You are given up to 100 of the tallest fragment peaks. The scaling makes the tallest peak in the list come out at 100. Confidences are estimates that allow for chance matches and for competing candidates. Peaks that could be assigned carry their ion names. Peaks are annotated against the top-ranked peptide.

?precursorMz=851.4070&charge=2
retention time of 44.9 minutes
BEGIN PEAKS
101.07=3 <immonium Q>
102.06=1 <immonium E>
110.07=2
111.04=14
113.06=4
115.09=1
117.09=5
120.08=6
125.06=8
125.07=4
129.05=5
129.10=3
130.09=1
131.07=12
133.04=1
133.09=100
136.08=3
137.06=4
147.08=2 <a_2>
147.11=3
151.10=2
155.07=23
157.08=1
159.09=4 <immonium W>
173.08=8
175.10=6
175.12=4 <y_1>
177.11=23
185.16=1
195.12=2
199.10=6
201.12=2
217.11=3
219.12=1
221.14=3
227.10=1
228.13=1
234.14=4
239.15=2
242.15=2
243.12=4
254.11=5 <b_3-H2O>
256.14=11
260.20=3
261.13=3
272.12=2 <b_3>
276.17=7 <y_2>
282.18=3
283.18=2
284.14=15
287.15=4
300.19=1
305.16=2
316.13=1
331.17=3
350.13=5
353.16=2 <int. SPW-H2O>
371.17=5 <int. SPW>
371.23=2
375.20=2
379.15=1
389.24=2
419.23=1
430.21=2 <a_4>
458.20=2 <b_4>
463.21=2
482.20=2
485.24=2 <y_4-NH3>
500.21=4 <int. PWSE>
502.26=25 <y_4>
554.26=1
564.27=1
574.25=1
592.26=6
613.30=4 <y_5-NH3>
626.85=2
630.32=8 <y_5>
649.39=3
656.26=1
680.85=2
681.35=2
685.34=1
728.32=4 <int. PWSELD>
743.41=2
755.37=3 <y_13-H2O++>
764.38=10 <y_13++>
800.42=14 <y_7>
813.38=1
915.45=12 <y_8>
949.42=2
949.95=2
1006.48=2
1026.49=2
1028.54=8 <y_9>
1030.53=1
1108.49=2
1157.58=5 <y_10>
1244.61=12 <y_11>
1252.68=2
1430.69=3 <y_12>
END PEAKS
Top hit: SSPWSELDGLQPETR (0.99)
Formula: C73H112N20O27
Calculated monoisotopic mass: 1700.8006 Da
Precursor error: -0.7 ppm
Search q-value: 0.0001
Precursor neutral mass: 1700.799 Da
Order taken from the database: G9-L10, P12-E13

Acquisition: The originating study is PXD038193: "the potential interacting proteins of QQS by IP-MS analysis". Sample species: Arabidopsis thaliana. Experimental condition: material: anthers; time: flower stage 12-15; genotype: wild type; extract: anti-FLAG immunoprecipitation. The sample was digested using trypsin. The spectra come from LTQ, and fragmentation was by HCD.